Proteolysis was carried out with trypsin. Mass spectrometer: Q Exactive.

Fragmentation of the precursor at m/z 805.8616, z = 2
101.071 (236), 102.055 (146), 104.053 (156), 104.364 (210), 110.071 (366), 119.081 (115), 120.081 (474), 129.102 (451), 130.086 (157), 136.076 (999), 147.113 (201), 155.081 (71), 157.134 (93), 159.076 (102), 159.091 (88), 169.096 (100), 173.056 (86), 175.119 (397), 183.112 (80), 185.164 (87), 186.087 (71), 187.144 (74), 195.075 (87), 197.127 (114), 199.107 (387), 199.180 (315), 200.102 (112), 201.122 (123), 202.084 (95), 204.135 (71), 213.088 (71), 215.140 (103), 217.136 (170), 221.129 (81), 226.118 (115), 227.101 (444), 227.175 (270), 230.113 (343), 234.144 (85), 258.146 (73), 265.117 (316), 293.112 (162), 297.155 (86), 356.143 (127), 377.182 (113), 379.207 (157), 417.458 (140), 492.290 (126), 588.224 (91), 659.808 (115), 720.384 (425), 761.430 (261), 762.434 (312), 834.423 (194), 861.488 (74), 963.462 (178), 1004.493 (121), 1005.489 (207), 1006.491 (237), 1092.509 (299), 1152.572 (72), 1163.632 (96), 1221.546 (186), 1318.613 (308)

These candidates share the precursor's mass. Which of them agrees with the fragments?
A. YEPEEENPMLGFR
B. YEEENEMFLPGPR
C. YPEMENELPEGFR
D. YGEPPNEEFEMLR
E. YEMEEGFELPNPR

A fits best.

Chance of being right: 0.99
Annotation:
  102.055 immonium E
  104.053 immonium M
  120.081 immonium F
  136.076 immonium Y
  175.119 y1
  265.117 a2
  293.112 b2
  356.143 internal EPE
  379.207 y3
  492.290 y4
  659.808 y11++
  720.384 y6
  834.423 y7
  963.462 y8
  1092.509 y9
  1221.546 y10
  1318.613 y11